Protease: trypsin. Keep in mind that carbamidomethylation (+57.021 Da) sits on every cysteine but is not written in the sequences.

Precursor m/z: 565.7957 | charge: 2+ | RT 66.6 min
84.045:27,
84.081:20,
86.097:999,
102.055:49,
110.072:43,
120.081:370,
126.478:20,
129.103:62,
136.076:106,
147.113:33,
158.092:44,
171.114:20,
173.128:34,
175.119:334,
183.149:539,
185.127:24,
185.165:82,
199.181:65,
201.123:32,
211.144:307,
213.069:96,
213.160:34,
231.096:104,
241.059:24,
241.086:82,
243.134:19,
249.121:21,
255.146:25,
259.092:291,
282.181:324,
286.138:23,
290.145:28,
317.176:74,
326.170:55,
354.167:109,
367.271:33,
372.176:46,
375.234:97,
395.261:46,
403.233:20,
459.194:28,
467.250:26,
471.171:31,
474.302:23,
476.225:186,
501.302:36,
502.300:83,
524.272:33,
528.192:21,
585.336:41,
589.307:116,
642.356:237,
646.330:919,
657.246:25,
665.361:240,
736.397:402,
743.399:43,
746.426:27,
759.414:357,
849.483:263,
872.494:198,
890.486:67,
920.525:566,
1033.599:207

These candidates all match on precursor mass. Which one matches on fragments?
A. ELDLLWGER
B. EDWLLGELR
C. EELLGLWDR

C; EELLGLWDR. Matched b and y fragment ions: 2 for A, 1 for B and 9 for C.

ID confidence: 99%
Peak annotations:
ion	m/z
imm E-H2O	84.05
imm L/I	86.10
a1	102.06
y1-NH3	158.09
int LG	171.11
y1	175.12
a2	231.10
int EL	243.13
b2	259.09
y2	290.15
b3-H2O	354.17
b3	372.18
y3-NH3	459.19
b4-H2O	467.25
y3	476.23
b5-H2O	524.27
y4	589.31
y5	646.33
y6	759.41
y7	872.49